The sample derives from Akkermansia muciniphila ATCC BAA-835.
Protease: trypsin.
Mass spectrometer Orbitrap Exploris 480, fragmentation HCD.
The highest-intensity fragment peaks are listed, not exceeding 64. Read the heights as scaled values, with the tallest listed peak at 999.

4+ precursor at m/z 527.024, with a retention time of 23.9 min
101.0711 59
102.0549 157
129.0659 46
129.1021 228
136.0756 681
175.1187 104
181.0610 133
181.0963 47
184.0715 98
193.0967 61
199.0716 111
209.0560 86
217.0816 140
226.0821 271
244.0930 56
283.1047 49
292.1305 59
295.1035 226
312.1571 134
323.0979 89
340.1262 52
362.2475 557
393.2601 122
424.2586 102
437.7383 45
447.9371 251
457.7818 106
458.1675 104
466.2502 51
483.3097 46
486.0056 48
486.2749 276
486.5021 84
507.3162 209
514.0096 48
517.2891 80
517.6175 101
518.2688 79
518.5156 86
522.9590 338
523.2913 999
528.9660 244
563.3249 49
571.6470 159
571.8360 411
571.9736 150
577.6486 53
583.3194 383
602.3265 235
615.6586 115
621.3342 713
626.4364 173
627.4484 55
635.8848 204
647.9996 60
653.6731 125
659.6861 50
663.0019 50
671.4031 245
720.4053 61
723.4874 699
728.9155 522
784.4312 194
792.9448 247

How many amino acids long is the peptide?
A total of 18 residues.

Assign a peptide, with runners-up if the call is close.
ENGGYQDAKEVEKVLNRR
Certainty: confident, 99%
Lower-ranked matches: nothing close

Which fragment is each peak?
101.0711 [immonium Q], 102.0549 [a1], 136.0756 [immonium Y], 175.1187 [y1], 226.0821 [b2-H2O], 244.0930 [b2], 283.1047 [b3-H2O], 292.1305 [internal-YQ], 340.1262 [b4-H2O], 393.2601 [y6 2+], 424.2586 [y10 3+], 447.9371 [y11 3+], 457.7818 [y7 2+], 466.2502 [y16 4+], 486.2749 [y12 3+], 507.3162 [y8 2+], 528.9660 [y13 3+], 563.3249 [y9-NH3 2+], 571.8360 [y9 2+], 583.3194 [y14 3+], 602.3265 [y15 3+], 621.3342 [y16 3+], 635.8848 [y10 2+], 671.4031 [y11 2+], 720.4053 [y12-NH3 2+], 728.9155 [y12 2+], 784.4312 [y13-NH3 2+], 792.9448 [y13 2+]